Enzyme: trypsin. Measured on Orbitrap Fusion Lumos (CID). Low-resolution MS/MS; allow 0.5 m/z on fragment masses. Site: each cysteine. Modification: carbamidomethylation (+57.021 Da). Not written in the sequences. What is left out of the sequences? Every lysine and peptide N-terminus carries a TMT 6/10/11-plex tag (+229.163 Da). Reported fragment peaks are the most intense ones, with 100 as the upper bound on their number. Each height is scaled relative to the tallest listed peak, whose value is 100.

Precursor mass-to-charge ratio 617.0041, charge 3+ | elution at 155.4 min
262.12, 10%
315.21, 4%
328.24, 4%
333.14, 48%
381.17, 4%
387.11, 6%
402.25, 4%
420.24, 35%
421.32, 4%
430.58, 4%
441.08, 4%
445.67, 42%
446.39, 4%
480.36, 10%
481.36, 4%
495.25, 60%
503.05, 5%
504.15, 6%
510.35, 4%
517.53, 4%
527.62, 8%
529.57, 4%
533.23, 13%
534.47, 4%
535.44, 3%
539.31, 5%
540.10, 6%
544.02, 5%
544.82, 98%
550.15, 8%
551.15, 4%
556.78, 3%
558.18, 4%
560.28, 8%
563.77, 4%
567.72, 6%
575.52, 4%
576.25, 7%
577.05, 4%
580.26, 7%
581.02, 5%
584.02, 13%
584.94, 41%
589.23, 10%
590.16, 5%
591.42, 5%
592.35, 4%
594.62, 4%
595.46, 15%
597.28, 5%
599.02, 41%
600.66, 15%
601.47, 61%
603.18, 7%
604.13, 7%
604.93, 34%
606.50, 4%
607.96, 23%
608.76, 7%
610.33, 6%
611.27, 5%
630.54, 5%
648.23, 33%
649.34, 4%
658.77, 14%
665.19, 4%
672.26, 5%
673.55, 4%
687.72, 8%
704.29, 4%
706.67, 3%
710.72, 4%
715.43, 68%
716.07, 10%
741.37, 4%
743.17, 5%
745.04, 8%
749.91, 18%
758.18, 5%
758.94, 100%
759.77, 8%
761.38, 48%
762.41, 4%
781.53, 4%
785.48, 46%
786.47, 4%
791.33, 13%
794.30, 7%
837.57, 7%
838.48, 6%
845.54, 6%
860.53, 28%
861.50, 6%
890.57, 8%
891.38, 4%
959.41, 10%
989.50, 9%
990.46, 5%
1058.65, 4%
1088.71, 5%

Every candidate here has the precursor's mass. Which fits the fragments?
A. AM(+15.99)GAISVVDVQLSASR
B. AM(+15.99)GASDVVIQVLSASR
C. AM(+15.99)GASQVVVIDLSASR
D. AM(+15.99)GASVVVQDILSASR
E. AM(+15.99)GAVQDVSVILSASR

Candidate C.

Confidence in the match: 99%
What each peak is: y2 at 262.12; y3 at 333.14; y4 or a2 at 420.24; y9(2+) at 480.36; b8(2+) at 495.25; y5 at 533.23; b9(2+) at 544.82; b4 at 576.25; b10(2+) at 601.47; y6 at 648.23; y6 isotope at 649.34; b11(2+) at 658.77; b12(2+) at 715.43; b13-18(2+) at 749.91; b13(2+) at 758.94; y7 at 761.38; y7 isotope at 762.41; b14-18(2+) at 785.48; b6 at 791.33; y8 at 860.53; y8 isotope at 861.50; y9 at 959.41; b8 at 989.50; b8 isotope at 990.46; y10 at 1058.65